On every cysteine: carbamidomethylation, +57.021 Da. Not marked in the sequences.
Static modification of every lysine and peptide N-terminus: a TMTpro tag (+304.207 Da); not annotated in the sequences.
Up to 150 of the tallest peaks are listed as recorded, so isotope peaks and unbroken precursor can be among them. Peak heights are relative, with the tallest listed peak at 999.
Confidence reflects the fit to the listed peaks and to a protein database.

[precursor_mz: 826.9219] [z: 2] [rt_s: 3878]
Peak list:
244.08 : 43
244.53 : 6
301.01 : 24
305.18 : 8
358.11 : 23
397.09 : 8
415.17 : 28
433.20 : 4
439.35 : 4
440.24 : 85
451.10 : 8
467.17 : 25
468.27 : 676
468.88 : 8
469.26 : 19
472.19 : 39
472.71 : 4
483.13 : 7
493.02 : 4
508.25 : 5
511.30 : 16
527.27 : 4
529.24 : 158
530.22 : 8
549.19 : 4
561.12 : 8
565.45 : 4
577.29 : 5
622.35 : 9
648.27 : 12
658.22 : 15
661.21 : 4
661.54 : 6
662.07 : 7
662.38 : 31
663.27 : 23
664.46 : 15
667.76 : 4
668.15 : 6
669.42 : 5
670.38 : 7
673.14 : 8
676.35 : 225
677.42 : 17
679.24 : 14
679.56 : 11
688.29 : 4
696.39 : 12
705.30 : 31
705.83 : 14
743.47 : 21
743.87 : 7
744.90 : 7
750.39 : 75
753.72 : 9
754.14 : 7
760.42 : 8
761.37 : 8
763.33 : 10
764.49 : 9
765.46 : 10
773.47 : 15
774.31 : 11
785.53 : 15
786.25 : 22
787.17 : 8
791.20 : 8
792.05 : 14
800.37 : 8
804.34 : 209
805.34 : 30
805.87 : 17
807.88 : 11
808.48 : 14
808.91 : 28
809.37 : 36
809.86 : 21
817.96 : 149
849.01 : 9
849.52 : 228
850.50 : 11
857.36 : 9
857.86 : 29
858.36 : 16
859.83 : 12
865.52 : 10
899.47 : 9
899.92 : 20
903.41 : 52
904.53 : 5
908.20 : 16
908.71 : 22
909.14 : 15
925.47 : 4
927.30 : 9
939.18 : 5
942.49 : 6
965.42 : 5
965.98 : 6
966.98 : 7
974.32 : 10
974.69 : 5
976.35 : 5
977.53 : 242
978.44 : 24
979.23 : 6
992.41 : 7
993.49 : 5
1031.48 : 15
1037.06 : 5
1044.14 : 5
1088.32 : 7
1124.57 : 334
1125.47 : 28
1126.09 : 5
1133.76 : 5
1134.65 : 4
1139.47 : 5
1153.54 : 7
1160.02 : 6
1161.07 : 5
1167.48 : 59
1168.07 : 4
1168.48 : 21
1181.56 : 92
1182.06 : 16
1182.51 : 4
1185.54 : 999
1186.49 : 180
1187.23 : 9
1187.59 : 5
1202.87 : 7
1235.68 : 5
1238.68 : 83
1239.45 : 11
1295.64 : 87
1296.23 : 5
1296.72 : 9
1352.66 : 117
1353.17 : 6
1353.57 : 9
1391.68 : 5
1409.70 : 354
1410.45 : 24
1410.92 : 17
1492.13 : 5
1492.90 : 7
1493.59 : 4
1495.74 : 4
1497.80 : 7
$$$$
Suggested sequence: YPGGAVQFGGGGGPQ
Confidence: 99%
Molecular formula: C68[13C]7H110N18[15N]2O22 | Error: +0.8 ppm | Explained intensity: 80% | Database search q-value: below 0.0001 | Protein match: Lipoprotein (KY5_7457, A0A291QM08)
Fragment assignments: 244.08 y2 | 301.01 y3 | 358.11 y4 | 415.17 y5 | 440.24 a1 | 468.27 b1 | 472.19 y6 | 529.24 y7 | 530.22 y7+i | 662.38 b4-NH3 | 676.35 y8 | 677.42 y8+i | 750.39 b5 | 786.25 y9-H2O | 787.17 y9-H2O+i | 804.34 y9 | 805.34 y9+i | 817.96 precursor-H2O(2+) | 849.52 b6 | 850.50 b6+i | 903.41 y10 | 904.53 y10+i | 977.53 b7 | 978.44 b7+i | 1124.57 b8 | 1125.47 b8+i | 1167.48 y14-H2O | 1181.56 b9 | 1185.54 y14 | 1186.49 y14+i | 1238.68 b10 | 1295.64 b11 | 1352.66 b12 | 1409.70 b13

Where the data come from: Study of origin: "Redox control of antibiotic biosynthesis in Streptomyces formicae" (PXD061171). Source species: Streptomyces formicae. The sample: material: whole-cell biomass; medium: SFM agar; time: 5 days growth. Digestion was done with trypsin. Fragmentation by CID; spectra measured on Orbitrap Eclipse. Expect fragment mass errors of up to 0.5 m/z.